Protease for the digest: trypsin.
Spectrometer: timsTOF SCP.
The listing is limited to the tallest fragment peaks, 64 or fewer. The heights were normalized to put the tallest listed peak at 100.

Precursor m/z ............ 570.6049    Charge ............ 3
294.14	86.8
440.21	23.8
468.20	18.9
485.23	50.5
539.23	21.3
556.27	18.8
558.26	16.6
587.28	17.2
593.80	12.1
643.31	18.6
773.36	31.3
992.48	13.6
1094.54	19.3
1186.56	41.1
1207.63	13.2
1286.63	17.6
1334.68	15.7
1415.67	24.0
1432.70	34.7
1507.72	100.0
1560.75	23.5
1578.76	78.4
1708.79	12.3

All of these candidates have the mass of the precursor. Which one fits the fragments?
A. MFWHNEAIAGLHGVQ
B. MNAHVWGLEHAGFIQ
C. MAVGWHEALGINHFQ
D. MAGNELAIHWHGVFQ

Option D. The b and y ions that match come to 1 for A, 1 for B, 3 for C and 7 for D.

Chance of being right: 0.99
Fragment ions:
* 294.14 = y2
* 587.28 = y5
* 773.36 = y6
* 1094.54 = y9
* 1207.63 = y10
* 1432.70 = y12-H2O
* 1507.72 = y13
* 1560.75 = y14-H2O
* 1578.76 = y14